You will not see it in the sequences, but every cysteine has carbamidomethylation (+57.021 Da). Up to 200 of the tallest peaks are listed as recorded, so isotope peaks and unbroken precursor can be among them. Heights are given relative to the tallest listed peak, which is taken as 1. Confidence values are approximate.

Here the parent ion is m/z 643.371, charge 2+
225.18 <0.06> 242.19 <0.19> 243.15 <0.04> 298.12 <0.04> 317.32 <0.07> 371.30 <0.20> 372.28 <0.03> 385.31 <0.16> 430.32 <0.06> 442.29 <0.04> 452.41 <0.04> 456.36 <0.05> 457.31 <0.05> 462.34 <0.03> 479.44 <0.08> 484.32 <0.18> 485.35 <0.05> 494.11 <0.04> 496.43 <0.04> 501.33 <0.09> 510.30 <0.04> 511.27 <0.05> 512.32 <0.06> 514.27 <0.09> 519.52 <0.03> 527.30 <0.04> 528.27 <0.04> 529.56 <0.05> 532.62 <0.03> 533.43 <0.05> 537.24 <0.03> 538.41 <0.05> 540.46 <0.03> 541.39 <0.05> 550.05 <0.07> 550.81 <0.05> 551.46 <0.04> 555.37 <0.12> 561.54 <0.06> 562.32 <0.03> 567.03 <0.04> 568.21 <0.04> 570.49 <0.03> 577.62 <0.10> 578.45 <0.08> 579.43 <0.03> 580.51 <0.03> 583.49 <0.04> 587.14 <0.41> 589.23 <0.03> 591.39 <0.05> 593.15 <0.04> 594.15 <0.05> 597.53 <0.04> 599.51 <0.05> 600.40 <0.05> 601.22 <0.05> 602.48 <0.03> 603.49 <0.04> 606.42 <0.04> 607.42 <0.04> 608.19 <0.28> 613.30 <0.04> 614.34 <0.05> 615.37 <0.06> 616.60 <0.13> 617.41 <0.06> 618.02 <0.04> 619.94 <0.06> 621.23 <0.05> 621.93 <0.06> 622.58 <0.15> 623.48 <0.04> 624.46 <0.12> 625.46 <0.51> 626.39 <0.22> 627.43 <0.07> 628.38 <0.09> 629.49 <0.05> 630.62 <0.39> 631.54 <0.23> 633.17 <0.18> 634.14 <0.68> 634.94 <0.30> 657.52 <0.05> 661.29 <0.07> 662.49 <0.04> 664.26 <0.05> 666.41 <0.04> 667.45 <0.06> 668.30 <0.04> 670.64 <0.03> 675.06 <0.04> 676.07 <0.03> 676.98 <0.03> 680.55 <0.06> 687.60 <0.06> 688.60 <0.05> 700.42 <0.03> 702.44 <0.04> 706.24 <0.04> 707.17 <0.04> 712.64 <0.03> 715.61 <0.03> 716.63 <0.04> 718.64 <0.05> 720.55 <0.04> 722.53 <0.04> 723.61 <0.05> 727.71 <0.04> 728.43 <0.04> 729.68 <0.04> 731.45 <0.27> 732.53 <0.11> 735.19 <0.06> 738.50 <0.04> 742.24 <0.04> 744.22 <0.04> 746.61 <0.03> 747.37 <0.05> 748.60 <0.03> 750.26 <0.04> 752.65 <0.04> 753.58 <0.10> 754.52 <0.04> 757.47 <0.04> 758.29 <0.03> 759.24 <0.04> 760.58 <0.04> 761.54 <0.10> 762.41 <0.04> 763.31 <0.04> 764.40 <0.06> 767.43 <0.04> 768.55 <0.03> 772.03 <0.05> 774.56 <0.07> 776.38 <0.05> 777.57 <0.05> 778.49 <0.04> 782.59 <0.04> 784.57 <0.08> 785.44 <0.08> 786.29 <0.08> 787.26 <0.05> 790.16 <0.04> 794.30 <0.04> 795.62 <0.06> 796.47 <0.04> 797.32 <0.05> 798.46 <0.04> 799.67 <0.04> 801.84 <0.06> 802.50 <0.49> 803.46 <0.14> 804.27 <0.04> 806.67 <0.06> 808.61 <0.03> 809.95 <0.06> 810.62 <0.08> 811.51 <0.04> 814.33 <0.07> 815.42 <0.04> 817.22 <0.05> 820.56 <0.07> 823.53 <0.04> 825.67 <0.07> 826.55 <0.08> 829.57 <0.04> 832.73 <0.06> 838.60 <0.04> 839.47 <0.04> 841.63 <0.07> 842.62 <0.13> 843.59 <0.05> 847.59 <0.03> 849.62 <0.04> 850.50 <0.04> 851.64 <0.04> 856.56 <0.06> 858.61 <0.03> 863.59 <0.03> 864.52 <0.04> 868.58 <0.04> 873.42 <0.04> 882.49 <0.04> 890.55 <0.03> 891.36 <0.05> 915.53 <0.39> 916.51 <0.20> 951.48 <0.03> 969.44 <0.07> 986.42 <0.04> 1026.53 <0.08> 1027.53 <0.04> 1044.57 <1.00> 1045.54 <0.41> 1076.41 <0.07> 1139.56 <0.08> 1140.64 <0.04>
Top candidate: IQEIATEALGLK
ID confidence: confident, 99%
Not ruled out: none found
Modified residues: none
Elemental formula: C57H100N14O19
Theoretical neutral mass: 1284.7289 Da
Matched intensity: 37%
Fragment annotation:
- 1044.57: y10
- 634.14: p-H2O²⁺
- 802.50: y8
- 587.14: y11²⁺
- 1045.54: y10+i
- 915.53: y9
- 630.62: y6
- 731.45: y7
- 916.51: y9+i
- 371.30: b3
- 242.19: b2
- 484.32: b4
- 803.46: y8+i
- 555.37: b5
- 732.53: y7+i
- 501.33: y5
- 628.38: a6
- 785.44: b7
- 317.32: y3
- 856.56: b8
- 225.18: b2-NH3
- 430.32: y4
- 456.36: a4
- 485.35: b4+i
- 839.47: b8-NH3
- 767.43: b7-H2O
- 372.28: b3+i

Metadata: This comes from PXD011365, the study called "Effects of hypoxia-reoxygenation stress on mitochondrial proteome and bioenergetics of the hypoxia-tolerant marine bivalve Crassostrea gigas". The sample derives from Magallana gigas. Sample conditions: material: gill mitochondria; extract: phosphoprotein-enriched mitochondrial proteins. Protease used: trypsin. Fragments were measured at unit resolution, so match them within 0.5 m/z.